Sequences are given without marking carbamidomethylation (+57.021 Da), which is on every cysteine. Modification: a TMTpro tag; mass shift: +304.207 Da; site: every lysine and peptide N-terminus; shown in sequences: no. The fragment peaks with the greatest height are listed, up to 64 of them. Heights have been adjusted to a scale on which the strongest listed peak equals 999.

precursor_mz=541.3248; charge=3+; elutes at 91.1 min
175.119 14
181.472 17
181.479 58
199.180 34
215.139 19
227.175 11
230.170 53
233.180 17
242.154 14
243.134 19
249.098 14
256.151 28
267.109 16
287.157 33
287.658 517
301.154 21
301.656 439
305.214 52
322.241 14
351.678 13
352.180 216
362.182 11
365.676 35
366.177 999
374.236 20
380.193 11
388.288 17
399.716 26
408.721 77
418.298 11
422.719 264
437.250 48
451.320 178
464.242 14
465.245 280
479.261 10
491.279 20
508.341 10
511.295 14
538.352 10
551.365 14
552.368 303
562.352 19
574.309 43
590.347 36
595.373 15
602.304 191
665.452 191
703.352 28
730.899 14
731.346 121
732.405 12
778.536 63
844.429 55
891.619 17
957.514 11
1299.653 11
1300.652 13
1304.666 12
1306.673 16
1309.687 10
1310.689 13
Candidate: CHELIITK, 99%
Modifications: only the fixed ones
Formula: C60[13C]14H126N14[15N]4O19S
Share of listed intensity explained: 70%
Bonds covered: 7 of 7
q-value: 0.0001
Fragment ions:
199.180  int LI-28
215.139  int IT
227.175  int LI
243.134  int EL
249.098  int HE-18
267.109  int HE
301.656  b2^2+
305.214  tag ion
362.182  int HEL-18
366.177  b3^2+
380.193  int HEL
422.719  b4^2+
437.250  a1
451.320  y1
465.245  b1
479.261  b5^2+
552.368  y2
574.309  a2
602.304  b2
665.452  y3
703.352  a3
731.346  b3
778.536  y4
844.429  b4
891.619  y5
957.514  b5

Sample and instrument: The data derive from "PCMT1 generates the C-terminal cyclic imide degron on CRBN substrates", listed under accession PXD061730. Species in the dataset: Homo sapiens and Mus musculus. The study tests whether the enzyme PCMT1 forms the C-terminal cyclic imide degron recognised by cereblon (CRBN), and how PCMT1 and CRBN regulate substrates such as GLUL and PPA1. The deposited runs are high-pH fractions of one TMT-multiplexed proteome of hippocampus from wild-type and Crbn knockout mice, with 4 mice per genotype. Digested with trypsin. Peptides were fragmented with HCD and the spectra were recorded on Orbitrap Eclipse.